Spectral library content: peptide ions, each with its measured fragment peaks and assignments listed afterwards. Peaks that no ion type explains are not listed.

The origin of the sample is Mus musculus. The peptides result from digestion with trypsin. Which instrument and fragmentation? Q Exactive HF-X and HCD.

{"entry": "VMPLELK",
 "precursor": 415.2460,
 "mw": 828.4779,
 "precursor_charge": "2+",
 "masses": [70.066, 72.081, 84.081, 86.097, 129.102, 147.113, 203.121, 211.144, 231.117, 260.197, 300.192, 340.186, 371.229, 389.240, 453.270, 502.323, 599.376, 730.421],
 "heights": [41, 75, 13, 66, 22, 18, 100, 21, 10, 17, 30, 39, 12, 12, 11, 7, 49, 2],
 "annotation": ["imm P", "imm V", "imm K-NH3", "imm L/I", "y1-H2O", "y1", "a2", "PL internal", "b2", "y2", "y5²⁺", "PLE internal", "y3-H2O", "y3", "PLEL internal", "y4", "y5", "y6"]}
P(correct): 0.99